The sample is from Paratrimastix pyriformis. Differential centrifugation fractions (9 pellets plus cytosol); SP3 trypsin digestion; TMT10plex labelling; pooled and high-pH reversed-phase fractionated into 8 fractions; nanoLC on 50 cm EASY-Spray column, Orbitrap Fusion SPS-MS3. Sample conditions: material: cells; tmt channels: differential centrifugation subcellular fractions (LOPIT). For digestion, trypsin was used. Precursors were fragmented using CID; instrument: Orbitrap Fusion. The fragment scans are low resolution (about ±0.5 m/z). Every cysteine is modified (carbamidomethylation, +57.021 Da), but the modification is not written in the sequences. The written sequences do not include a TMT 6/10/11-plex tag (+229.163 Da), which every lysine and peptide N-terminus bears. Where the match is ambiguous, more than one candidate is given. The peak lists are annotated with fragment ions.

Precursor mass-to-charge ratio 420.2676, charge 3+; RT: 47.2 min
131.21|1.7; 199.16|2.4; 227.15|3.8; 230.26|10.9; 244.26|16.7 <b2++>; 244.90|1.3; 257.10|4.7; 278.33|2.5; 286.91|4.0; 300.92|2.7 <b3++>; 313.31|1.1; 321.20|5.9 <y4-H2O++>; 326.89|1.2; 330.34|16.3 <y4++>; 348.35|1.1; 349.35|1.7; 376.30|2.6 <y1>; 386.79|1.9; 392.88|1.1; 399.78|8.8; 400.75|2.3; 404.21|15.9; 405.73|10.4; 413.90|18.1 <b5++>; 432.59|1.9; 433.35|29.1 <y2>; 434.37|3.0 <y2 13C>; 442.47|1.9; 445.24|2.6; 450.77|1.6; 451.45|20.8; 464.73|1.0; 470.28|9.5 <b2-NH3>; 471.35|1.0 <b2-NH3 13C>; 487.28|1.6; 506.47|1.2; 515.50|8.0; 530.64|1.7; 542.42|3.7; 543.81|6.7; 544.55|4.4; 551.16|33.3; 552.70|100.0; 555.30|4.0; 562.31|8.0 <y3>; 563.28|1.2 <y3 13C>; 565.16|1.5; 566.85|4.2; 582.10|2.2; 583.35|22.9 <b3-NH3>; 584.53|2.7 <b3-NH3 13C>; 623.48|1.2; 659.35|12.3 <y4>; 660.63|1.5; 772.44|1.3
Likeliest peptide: TRIPEGK, confident
PTMs: only the fixed ones; Mass error: -0.1 ppm; Bonds covered: 5 of 6; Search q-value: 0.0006; Neutral mass: 1257.781 Da; Residues the ladder does not order: T1-R2